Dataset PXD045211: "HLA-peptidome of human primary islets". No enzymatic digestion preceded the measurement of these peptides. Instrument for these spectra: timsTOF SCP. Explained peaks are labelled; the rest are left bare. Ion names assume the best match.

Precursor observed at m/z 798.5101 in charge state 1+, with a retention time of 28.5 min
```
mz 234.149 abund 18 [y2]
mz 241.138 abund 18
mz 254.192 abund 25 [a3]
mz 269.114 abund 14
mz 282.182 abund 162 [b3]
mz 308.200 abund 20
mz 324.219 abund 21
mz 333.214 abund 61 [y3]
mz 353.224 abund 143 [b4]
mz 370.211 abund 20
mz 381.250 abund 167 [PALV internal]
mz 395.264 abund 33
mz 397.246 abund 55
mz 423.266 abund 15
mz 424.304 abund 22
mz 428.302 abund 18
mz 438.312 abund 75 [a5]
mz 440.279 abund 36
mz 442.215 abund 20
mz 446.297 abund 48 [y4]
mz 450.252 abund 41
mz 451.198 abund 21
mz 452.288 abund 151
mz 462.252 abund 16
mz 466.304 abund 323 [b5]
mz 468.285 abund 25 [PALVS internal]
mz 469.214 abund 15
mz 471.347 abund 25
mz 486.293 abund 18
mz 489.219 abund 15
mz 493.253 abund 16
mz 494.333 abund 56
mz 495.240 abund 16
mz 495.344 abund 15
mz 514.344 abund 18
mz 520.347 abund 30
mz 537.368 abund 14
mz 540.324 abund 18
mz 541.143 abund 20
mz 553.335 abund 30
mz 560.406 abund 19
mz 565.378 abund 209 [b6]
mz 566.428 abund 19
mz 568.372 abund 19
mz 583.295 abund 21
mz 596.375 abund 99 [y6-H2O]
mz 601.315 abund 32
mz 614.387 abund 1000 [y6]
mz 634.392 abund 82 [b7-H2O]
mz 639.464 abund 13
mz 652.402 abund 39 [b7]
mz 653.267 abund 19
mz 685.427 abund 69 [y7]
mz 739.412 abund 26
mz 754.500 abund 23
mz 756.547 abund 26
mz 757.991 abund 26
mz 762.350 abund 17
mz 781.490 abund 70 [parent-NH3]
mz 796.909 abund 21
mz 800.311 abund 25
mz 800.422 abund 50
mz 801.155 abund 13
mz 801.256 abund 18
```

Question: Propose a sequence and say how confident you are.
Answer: IAPALVSK 99%

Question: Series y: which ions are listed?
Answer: y2, y3, y4, y6 and y7.

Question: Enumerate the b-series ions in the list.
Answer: b3, b4, b5, b6 and b7.